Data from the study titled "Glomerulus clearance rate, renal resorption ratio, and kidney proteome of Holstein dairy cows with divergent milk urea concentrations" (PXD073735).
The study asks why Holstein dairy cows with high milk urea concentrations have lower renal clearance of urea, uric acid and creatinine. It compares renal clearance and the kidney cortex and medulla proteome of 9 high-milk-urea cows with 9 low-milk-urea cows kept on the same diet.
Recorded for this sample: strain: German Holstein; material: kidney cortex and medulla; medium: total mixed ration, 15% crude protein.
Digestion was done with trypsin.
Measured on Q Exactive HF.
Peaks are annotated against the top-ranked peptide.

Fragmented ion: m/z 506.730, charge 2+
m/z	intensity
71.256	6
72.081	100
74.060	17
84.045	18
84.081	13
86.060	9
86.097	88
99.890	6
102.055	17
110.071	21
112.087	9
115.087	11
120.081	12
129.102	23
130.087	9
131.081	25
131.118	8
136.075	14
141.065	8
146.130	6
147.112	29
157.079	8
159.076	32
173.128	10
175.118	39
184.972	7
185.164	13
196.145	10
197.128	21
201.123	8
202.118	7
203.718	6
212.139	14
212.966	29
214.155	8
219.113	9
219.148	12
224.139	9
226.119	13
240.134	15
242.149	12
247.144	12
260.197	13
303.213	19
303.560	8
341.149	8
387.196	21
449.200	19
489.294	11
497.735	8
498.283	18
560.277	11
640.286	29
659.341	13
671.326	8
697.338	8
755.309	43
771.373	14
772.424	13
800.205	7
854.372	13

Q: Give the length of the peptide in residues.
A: A total of 8 residues.

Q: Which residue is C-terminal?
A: Lysine (K)

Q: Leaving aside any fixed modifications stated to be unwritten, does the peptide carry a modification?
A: Yes, the peptide carries trioxidation on C5.

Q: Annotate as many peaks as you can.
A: y1 = 147.112, y2 = 303.213, y3 = 489.294, y4 = 640.286, y5 = 755.309, y6 = 854.372, b2 = 159.076, y1-H2O = 129.102, y1-NH3 = 130.087, b2-H2O = 141.065, b3-H2O = 240.134, a2 = 131.081, imm V = 72.081, imm T = 74.060, imm K-NH3 = 84.081, imm R-NH3 = 112.087

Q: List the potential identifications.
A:
  GTVDC[+47.9847]WRK - 90%